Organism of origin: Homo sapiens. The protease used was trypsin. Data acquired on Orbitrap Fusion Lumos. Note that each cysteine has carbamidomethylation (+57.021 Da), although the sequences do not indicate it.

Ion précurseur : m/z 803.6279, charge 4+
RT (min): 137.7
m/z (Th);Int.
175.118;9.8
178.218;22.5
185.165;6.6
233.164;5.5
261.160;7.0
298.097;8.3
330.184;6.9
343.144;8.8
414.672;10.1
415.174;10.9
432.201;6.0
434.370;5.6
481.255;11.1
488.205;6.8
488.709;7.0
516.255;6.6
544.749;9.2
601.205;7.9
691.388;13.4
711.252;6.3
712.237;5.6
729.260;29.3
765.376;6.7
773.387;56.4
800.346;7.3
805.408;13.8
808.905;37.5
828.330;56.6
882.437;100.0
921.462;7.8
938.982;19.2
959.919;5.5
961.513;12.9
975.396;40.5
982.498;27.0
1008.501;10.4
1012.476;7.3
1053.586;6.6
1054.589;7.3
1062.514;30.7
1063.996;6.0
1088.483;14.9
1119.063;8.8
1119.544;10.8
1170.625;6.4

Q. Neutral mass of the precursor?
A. 3210.482 Da, the result of (m/z minus 1.00728) times 4.

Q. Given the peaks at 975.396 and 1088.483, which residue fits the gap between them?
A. The distance between the peaks is 113.087, which fits the residue mass of leucine or isoleucine (L/I), 113.084.

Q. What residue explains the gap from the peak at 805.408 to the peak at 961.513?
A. The gap comes to 156.105. The residue that fits is arginine (R), residue mass 156.101.

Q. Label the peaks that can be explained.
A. 175.12 [y1] | 233.16 [int(FL-CO)] | 261.16 [int(FL)] | 298.10 [b2] | 414.67 [b7++] | 415.17 [y3-NH3] | 432.20 [y3] | 481.26 [y7++] | 488.21 [b8++] | 488.71 [b8++ iso1] | 544.75 [b9++] | 601.21 [b5] | 711.25 [b6-H2O] | 712.24 [b6-NH3] | 729.26 [b6] | 773.39 [y12++] | 805.41 [y6] | 808.91 [y13++] | 828.33 [b7] | 882.44 [y14++] | 938.98 [y15++] | 961.51 [y7] | 975.40 [b8] | 982.50 [y16++] | 1062.51 [y17++] | 1088.48 [b9] | 1119.06 [y18++]

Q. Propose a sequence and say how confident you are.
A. CHSDTQVFLCSLFAPVCLDRPIYPCR
Est. probability: 0.99

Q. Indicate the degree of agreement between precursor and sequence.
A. Taking 803.6291 as the calculated m/z, the error equals -1.4 ppm.

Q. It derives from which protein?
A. Secreted frizzled-related protein 5 (SFRP5, Q5T4F7), residues 100 to 125.

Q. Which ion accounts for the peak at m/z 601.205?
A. It is b5 at m/z 601.205: the first 5 residues (CHSDT), charge 1+.